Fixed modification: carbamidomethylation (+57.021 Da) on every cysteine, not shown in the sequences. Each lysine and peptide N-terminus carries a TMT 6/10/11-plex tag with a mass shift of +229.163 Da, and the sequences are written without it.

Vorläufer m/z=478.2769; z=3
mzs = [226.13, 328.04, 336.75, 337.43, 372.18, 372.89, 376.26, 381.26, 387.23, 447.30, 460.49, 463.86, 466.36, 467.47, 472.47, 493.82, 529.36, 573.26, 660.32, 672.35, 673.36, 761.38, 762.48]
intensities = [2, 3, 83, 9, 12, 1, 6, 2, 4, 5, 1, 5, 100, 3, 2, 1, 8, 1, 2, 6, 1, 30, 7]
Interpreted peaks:
y_4^2 336.75
b_6-H2O^2 372.18
y_1 376.26
b_6^2 381.26
y_5^2 387.23
y_2 447.30
y_7^2 466.36
b_9^2 529.36
b_4 573.26
b_5 660.32
y_4 672.35
y_4 isotope 673.36
b_6 761.38
b_6 isotope 762.48
Candidate: ASNASTPQAK
ID confidence: very strong
Also possible: none
Elemental formula: C55[13C]8H107N15[15N]2O20; Precursor mass error: +0.1 ppm; Intensity explained: 91%; Bonds covered: 6 of 9; Protein match: Photosystem I reaction center subunit III (psaF, B1X5F6); Measured neutral mass: 1431.809 Da; Residues whose order the peaks leave open: A1-N3, P7-Q8

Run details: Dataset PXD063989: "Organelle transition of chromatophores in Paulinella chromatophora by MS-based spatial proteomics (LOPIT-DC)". The material is from Paulinella chromatophora. Sample conditions: material: cells; channels: 10 differential centrifugation fractions plus whole cell lysate. The digesting enzyme was trypsin. Fragment spectra were generated by CID and measured on Orbitrap Fusion Lumos. Expect fragment mass errors of up to 0.5 m/z.